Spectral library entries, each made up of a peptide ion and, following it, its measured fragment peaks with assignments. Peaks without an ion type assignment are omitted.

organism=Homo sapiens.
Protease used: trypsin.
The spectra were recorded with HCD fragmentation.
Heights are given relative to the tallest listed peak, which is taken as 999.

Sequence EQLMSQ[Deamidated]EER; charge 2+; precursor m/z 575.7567
158.093 19 (y1-NH3+); 175.120 206 (y1+); 217.083 12 (int(SQ[Deamidated])); 240.099 592 (b2-H2O+); 241.082 65 (b2-NH3+); 258.109 169 (b2+); 287.136 14 (y2-NH3+); 304.163 245 (y2+); 353.183 606 (b3-H2O+); 371.194 49 (b3+)
415.197 17 (y3-H2O+); 433.205 155 (y3+); 544.241 16 (y4-H2O+); 562.250 152 (y4+); 631.276 62 (y5-H2O+); 649.282 999 (y5+); 762.310 51 (y6-H2O+); 763.304 24 (y6-NH3+); 780.322 557 (y6+); 893.408 402 (y7+)
Conf.: secure, 99%